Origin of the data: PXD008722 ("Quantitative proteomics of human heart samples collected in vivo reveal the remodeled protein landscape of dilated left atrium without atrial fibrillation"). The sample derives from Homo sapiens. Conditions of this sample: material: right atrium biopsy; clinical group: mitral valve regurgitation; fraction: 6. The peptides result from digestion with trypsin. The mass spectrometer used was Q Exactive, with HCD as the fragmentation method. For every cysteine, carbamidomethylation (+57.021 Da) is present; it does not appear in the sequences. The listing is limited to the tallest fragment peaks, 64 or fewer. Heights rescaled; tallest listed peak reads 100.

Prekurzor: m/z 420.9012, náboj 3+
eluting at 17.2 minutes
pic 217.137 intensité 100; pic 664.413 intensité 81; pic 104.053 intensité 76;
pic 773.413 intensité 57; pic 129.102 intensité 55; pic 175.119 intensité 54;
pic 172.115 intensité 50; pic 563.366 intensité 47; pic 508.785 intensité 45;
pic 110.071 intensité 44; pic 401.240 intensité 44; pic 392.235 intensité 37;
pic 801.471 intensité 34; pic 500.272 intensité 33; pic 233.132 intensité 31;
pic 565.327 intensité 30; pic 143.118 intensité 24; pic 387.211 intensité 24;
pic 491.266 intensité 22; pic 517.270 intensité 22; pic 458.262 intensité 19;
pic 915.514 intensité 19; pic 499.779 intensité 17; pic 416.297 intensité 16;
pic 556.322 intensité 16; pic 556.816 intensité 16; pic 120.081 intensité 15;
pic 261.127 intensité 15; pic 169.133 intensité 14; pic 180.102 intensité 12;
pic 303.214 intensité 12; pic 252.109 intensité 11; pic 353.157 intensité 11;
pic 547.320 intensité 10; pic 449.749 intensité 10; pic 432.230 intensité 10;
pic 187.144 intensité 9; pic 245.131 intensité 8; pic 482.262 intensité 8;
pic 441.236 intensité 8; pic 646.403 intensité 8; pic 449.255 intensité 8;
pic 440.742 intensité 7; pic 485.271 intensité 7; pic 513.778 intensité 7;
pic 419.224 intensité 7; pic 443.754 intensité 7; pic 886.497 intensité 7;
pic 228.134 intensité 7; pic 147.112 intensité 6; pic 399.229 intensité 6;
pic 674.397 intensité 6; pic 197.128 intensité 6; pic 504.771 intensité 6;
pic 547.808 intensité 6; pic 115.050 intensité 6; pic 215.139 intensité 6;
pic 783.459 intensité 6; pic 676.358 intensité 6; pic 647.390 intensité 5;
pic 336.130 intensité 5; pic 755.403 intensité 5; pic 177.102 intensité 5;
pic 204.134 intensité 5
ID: MLTNHTFIKR - almost certain, 99%
Mods: none
Chemical formula: C56H93N17O14S
Precursor error: +0.7 ppm
Share of listed intensity explained: 64%
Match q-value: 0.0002
Source protein: Dual specificity mitogen-activated protein kinase kinase 2 (MAP2K2, P36507)
Measured neutral mass: 1259.682 Da
Stretches of unproven order: none
Annotation:
m/z 217.137: a2
m/z 664.413: y5
m/z 104.053: M immonium
m/z 175.119: y1
m/z 563.366: y4
m/z 508.785: y8^2
m/z 110.071: H immonium
m/z 401.240: y6^2
m/z 392.235: y6-18^2
m/z 801.471: y6
m/z 500.272: y8-17^2
m/z 565.327: y9^2
m/z 458.262: y7^2
m/z 915.514: y7
m/z 499.779: y8-18^2
m/z 416.297: y3
m/z 556.322: y9-18^2
m/z 556.816: y9-17^2
m/z 120.081: F immonium
m/z 303.214: y2
m/z 252.109: int NH
m/z 353.157: int TNH
m/z 449.749: y7-17^2
m/z 187.144: int LT-28
m/z 245.131: b2
m/z 646.403: y5-18
m/z 449.255: y7-18^2
m/z 197.128: int LT-18
m/z 215.139: int LT
m/z 783.459: y6-18
m/z 647.390: y5-17
Looks chimeric with: GGIM(ox)LPEKSQGK (3+), giving b2 115.050, y1 147.112, y2 204.134, b3 228.134, y4 419.224, y5 547.320, y6 676.358, y7 773.413, y8 886.497